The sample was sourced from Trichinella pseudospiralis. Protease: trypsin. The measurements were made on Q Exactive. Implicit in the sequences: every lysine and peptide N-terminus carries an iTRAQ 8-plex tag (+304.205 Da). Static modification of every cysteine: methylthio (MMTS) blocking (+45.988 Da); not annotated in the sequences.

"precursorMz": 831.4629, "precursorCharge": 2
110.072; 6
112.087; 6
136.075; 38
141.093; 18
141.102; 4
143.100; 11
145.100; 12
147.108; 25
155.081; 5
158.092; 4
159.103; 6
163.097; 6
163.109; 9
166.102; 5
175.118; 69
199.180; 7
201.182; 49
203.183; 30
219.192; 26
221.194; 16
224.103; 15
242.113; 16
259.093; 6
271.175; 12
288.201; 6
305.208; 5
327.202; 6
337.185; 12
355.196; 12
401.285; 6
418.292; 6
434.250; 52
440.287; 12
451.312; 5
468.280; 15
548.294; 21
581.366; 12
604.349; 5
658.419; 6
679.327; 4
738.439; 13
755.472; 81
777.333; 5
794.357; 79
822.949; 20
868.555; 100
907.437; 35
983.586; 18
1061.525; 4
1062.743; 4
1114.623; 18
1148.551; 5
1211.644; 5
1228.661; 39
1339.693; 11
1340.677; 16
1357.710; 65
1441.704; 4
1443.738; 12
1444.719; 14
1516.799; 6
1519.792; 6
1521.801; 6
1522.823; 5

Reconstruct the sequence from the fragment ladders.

The precursor sits at m/z 831.4629 with charge 2+, so the neutral mass is 1660.911 Da.

y ions, from the C-terminus, starting at water plus a proton (19.018):
y1 175.118: +156.100 = R
y2 288.201: +113.083 = L/I
y3 401.285: +113.084 = L/I
y ion 658.419: +257.134 = a mass that would fit A + W, or R + T
y ion 755.472: +97.053 = P
y ion 868.555: +113.083 = L/I
y ion 983.586: +115.031 = D
y ion 1114.623: +131.037 = M
y ion 1228.661: +114.038 = N
Delta mass, final y ion to intact peptide (MH+): 433.26 = E with the terminal +304.21

b ions: N-terminus first, starting mass one proton (1.007):
b1 434.250: +433.243 = E with the terminal +304.21
b2 548.294: +114.044 = N
b3 679.327: +131.033 = M
b4 794.357: +115.030 = D
b5 907.437: +113.080 = L/I
b7 1061.525: +154.088 = a mass that would fit G + P
b8 1148.551: +87.026 = S

The complement of y 658.419 lies 57.02 from b 1061.525: G
The complement of y 401.285 lies 113.09 from b 1148.551: L/I

The matched sequence, ENMDIPGSILIR, has a theoretical mass of 1660.912 Da. These steps cannot tell L from I.

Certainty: secure, 99%
What each peak is: immonium R-NH3 = 112.087 | internal PG = 155.081 | y1-NH3 = 158.092 | y1 = 175.118 | internal PGS-H2O = 224.103 | internal PGS = 242.113 | y2-NH3 = 271.175 | y2 = 288.201 | internal IPGS = 355.196 | y3 = 401.285 | b1 = 434.250 | internal PGSIL = 468.280 | b2 = 548.294 | internal PGSILI = 581.366 | y6 = 658.419 | b3 = 679.327 | y7-NH3 = 738.439 | y7 = 755.472 | b4-NH3 = 777.333 | b4 = 794.357 | parent-NH3²⁺ = 822.949 | y8 = 868.555 | b5 = 907.437 | y9 = 983.586 | b7 = 1061.525 | y10 = 1114.623 | b8 = 1148.551 | y11-NH3 = 1211.644 | y11 = 1228.661